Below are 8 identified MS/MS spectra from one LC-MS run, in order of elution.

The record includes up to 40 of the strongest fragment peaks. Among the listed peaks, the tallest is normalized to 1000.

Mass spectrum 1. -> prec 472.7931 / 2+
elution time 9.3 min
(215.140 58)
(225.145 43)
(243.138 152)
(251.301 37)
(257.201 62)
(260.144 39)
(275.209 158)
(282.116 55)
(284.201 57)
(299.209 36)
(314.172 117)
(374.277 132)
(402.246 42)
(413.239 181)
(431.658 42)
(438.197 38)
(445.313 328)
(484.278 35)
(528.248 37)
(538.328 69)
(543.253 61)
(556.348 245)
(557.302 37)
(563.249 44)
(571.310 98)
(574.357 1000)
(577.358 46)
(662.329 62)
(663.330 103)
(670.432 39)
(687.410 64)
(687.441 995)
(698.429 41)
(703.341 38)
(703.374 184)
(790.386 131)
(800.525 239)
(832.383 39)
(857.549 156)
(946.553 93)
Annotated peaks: y2 +KK at 275.209 | y3 +V at 374.277 | y4 +A at 445.313 | y5 +E at 574.357 | y6 +I at 687.441 | y7 +L at 800.525 | y8 +G at 857.549 | b6 at 571.310 | y5-H2O at 556.348 | int AVK at 299.209 | int IEA at 314.172 | int GLIE at 413.239
Rank 1: SGLIEAVKK
Chance of being right: 0.99
Not ruled out: none in contention
Precursor mass error: +1.5 ppm; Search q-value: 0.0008

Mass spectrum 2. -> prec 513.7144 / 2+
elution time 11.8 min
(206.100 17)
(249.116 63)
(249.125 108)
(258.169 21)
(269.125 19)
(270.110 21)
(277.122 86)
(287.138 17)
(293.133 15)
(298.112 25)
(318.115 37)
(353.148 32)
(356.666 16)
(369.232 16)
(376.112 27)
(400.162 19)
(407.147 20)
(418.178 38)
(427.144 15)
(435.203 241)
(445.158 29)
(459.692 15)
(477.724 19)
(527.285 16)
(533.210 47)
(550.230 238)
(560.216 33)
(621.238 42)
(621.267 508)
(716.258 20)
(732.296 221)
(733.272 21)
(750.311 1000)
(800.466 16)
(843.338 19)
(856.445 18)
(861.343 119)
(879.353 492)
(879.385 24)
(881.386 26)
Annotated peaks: y3 +MER at 435.203 | y4 +D at 550.230 | y5 +A at 621.267 | y6 +E at 750.311 | y7 +E at 879.353 | b2 +FE at 277.122 | y2-NH3 at 287.138 | y3-NH3 at 418.178 | y6-H2O at 732.296 | y7-H2O at 861.343 | a2 at 249.125 | int ADM at 318.115 | int EEAD at 445.158
Rank 1: FEEADMER
Chance of being right: 0.99
Not ruled out: none in contention
Precursor mass error: +1.8 ppm; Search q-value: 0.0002

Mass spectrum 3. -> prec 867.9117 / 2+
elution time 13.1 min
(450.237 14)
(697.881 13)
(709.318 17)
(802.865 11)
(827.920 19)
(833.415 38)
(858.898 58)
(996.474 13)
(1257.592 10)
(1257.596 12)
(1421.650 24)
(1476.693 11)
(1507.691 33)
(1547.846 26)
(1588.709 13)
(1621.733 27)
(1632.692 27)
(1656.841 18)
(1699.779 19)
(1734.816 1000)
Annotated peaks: y7 at 833.415 | y8 +Y at 996.474 | y10 +FN at 1257.592 | y12 +SY at 1507.691 | y13 +N at 1621.733 | b13 at 1588.709 | precursor-H2O²⁺ at 858.898 | precursor at 1734.816
Rank 1: INSYFNYSNNKDQK
Chance of being right: 0.90
Not ruled out: none in contention
Precursor mass error: +4.6 ppm; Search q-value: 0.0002; Taxon: Plasmodium berghei

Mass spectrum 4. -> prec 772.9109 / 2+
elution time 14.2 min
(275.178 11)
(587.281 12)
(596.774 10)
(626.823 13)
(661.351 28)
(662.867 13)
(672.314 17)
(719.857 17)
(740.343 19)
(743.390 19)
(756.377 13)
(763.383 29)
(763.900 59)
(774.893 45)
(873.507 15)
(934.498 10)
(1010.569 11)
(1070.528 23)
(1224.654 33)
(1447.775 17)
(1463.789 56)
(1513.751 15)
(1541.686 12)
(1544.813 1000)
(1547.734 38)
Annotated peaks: y6 at 661.351 | y8 +VL at 873.507 | y9 +H at 1010.569 | y12²⁺ +VTN at 662.867 | b6 at 672.314 | b10 at 1070.528 | b12-H2O²⁺ at 626.823 | precursor-H2O²⁺ at 763.900 | precursor at 1544.813
Rank 1: GYVTNHVLGETVQK
Chance of being right: 0.90
Not ruled out: none in contention
Precursor mass error: +5.0 ppm; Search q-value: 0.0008

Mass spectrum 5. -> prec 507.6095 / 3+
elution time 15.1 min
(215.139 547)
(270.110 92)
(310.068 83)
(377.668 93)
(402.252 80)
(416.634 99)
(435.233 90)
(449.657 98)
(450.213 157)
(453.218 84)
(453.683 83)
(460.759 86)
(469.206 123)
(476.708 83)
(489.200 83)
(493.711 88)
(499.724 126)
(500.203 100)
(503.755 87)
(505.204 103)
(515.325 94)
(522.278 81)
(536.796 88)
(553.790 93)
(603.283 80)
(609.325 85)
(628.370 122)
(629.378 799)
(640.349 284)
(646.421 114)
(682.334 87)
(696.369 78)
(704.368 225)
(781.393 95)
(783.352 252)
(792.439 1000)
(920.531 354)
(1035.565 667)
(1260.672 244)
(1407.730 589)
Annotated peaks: y3 +QVR at 402.252 | y4 +L at 515.325 | y5 +N at 629.378 | y6 +Y at 792.439 | y7 +K at 920.531 | y8 +D at 1035.565 | y9²⁺ +A at 553.790 | y12 +EAT at 1407.730 | y12²⁺ at 704.368 | b9²⁺ at 503.755 | y11-H2O at 1260.672 | a2 at 215.139
Rank 1: LEATADKYNLQVR
Chance of being right: 0.99
Not ruled out: none in contention
Precursor mass error: +4.7 ppm; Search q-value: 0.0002

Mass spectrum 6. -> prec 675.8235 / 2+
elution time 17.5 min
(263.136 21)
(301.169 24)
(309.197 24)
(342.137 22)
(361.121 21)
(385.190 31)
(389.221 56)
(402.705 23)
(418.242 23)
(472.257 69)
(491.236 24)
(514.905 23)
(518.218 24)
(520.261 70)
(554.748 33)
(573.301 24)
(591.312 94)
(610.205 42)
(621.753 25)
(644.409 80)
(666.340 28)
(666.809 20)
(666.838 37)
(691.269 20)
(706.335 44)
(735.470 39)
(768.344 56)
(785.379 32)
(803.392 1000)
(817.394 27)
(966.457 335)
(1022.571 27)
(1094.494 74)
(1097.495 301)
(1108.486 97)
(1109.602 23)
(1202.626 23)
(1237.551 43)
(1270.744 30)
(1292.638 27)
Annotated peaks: y5 at 591.312 | y6 +D at 706.335 | y7 +P at 803.392 | y8 +Y at 966.457 | y9 +M at 1097.495 | b4 at 385.190 | y5-H2O at 573.301 | y7-H2O at 785.379 | int PVMY at 491.236
Rank 1: GPVMYPDEVTSR
Chance of being right: 0.90
Not ruled out: none in contention
Precursor mass error: +2.9 ppm; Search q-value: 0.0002

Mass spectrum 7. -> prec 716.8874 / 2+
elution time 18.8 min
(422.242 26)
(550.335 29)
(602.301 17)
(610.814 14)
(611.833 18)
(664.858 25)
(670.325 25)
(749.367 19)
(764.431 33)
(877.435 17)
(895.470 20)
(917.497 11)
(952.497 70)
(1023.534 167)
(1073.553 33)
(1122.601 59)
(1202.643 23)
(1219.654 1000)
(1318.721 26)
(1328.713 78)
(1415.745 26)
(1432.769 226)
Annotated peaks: y3 +FQK at 422.242 | y4 +K at 550.335 | y6 +VD at 764.431 | y7 +M at 895.470 | y8 +G at 952.497 | y9 +A at 1023.534 | y10 +V at 1122.601 | y11 +P at 1219.654 | y12 +V at 1318.721 | precursor at 1432.769
Rank 1: NVPVAGMVDKFQK
Chance of being right: 0.99
Not ruled out: none in contention
Precursor mass error: +4.1 ppm; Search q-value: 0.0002

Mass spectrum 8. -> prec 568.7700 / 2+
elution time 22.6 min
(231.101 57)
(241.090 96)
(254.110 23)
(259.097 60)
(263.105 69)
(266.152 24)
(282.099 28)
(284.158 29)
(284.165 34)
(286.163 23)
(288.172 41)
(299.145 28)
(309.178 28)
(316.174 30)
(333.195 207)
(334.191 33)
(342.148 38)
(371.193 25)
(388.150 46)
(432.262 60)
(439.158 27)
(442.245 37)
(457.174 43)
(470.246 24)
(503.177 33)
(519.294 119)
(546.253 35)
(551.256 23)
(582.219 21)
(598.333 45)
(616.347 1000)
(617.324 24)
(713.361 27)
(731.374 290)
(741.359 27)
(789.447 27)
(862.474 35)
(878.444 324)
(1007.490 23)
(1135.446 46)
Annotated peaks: y2 +WK at 333.195 | y3 +V at 432.262 | y4 +S at 519.294 | y5 +P at 616.347 | y6 +D at 731.374 | y7 +F at 878.444 | y8 +E at 1007.490 | y5-H2O at 598.333 | y6-H2O at 713.361 | b3-H2O at 388.150 | b4-H2O at 503.177 | a2 at 231.101 | int FD at 263.105
Rank 1: EEFDPSVWK
Chance of being right: 0.99
Not ruled out: none in contention
Precursor mass error: +6.0 ppm; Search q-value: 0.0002

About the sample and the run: Digestion enzyme: trypsin. Note that the instrument was timsTOF Pro.